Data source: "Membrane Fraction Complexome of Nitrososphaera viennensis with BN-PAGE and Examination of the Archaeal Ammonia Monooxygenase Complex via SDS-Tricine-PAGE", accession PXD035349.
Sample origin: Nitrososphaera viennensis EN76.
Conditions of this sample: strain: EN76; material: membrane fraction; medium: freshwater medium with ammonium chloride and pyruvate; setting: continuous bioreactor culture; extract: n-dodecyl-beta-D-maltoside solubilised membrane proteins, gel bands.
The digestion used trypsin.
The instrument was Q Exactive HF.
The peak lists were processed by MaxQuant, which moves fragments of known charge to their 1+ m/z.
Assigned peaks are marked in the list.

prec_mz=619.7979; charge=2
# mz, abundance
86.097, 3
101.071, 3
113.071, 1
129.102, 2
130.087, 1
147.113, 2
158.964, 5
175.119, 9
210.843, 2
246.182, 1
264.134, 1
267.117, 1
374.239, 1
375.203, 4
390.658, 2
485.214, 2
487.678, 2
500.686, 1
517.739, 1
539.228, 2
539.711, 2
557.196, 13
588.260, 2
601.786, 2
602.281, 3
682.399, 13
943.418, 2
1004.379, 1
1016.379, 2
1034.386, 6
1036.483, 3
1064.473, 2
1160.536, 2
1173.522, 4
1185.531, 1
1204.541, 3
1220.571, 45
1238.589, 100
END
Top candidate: no confident match
Observed mass: 1237.581 Da